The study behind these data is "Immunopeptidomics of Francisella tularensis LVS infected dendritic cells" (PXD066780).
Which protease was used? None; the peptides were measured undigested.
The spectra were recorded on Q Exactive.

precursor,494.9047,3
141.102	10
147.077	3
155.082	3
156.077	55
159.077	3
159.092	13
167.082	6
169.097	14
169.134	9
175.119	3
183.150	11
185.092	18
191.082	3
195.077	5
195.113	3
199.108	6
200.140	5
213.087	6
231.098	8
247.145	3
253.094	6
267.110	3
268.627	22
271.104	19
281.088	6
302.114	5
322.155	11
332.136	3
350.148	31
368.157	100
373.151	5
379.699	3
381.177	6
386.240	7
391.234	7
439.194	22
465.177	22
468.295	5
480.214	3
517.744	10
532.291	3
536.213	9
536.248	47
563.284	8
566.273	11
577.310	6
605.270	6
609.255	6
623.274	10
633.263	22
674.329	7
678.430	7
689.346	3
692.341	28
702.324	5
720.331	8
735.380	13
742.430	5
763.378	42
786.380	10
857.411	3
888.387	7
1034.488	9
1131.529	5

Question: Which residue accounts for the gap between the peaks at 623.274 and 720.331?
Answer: A residue mass of 97.053, that of proline (P), matches the observed gap of 97.057.

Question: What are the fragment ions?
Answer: y1 = 156.077, y2 = 271.104, y3 = 368.157, y4 = 439.194, y5 = 536.248, y5 2+ = 268.627, y6 = 623.274, y7 = 720.331, b3 = 391.234, b4 = 577.310, b5 = 692.341, b6 = 763.378, y2-H2O = 253.094, y3-H2O = 350.148, y6-H2O = 605.270, y7-H2O = 702.324, y9-H2O = 888.387, b5-H2O = 674.329, a6 = 735.380, int AP-CO = 141.102, int PS-H2O = 167.082, int AP = 169.097, int PS = 185.092, int PD = 213.087, int WD = 302.114, int WDA = 373.151, int PAPD = 381.177, int YWD = 465.177, int YWDA = 536.213, immonium W = 159.092

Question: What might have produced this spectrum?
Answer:
  KVYWDAPSPAPDH	confident, 99%

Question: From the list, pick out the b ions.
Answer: b3, b4, b5 and b6.